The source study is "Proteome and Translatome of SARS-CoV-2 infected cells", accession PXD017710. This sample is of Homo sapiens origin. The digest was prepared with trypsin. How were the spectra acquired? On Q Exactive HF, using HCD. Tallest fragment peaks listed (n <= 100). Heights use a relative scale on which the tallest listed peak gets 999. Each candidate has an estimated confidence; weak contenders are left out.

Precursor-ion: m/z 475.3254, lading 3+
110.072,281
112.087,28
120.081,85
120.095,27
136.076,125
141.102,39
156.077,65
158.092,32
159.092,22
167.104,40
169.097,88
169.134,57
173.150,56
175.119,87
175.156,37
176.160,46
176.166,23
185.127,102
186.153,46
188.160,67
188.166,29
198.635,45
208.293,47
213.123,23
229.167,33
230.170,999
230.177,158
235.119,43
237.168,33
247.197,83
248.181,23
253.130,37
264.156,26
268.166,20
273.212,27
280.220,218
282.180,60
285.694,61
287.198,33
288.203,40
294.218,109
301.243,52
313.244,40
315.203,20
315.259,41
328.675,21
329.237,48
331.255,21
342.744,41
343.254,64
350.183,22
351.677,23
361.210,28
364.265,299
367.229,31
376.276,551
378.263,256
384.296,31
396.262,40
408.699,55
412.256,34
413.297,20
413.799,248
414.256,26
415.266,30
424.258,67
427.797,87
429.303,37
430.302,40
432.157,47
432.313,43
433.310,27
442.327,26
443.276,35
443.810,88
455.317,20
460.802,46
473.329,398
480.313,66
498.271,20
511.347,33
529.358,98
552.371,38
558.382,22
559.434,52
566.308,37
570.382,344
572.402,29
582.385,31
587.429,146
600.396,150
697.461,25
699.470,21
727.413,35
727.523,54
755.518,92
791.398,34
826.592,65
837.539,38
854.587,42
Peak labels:
230.17	intact tag
237.17	y2²⁺
268.17	int(PAV)
285.69	y3²⁺
294.22	b1²⁺
342.74	b2²⁺
376.28	y1
378.26	b3²⁺
427.80	b4²⁺
455.32	y2-H2O
473.33	y2
552.37	y3-H2O
559.43	a1
570.38	y3
587.43	b1
727.52	a3
755.52	b3
826.59	a4
837.54	y6
854.59	b4
Best hit: [TMT6plex]-K[TMT6plex]PAVPPK[TMT6plex] [secure]
Chemical formula: C59[13C]12H121N12[15N]3O14
Source protein: HCLS1-binding protein 3 (HS1BP3, Q53T59)